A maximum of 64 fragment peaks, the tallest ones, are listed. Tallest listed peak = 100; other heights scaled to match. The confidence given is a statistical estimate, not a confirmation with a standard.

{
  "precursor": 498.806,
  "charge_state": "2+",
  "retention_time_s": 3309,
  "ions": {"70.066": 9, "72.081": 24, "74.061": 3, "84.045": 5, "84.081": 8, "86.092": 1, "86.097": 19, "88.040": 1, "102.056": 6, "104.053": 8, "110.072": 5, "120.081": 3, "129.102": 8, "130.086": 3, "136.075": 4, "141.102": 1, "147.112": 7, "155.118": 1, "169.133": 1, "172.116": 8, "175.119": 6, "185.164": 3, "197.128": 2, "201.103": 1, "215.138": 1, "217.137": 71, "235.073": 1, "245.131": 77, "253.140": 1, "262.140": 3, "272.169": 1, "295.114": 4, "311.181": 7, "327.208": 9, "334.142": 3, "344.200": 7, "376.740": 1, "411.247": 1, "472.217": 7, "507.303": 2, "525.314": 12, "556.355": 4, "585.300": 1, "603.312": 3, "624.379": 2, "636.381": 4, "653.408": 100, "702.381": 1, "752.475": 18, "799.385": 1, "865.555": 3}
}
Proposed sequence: MLVPGRPVK (confidence 99%)
PTMs: none; Theoretical neutral mass: 995.5950 Da; Bond coverage: 5 of 8; Source protein: DmX-like protein 2 (Dmxl2, Q8BPN8); Protein positions: 2418-2426; Protein's organism: Mus musculus; Measured neutral mass: 995.597 Da; Residues the ladder does not order: G5-V8
Peaks accounted for: Imm-P 70.066 | Imm-V 72.081 | Imm-K-NH3 84.081 | Imm-L/I 86.097 | Imm-M 104.053 | y1-H2O 129.102 | y1-NH3 130.086 | y1 147.112 | internal VP-CO 169.133 | internal VP 197.128 | a2 217.137 | b2 245.131 | internal PGR 311.181 | y6^2 327.208 | b3 344.200 | y7^2 376.740 | internal PGRPV 507.303 | y5 556.355 | y6-NH3 636.381 | y6 653.408 | y7 752.475 | y8 865.555

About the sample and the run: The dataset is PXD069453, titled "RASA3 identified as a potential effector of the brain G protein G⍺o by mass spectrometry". Material from Mus musculus was analysed. Experimental condition: material: whole brain lysate immunoprecipitate; treatment: control IgG IP; extract: gel plug in-gel tryptic digest. The proteins underwent trypsin digestion. Analysis was carried out on Q Exactive Plus.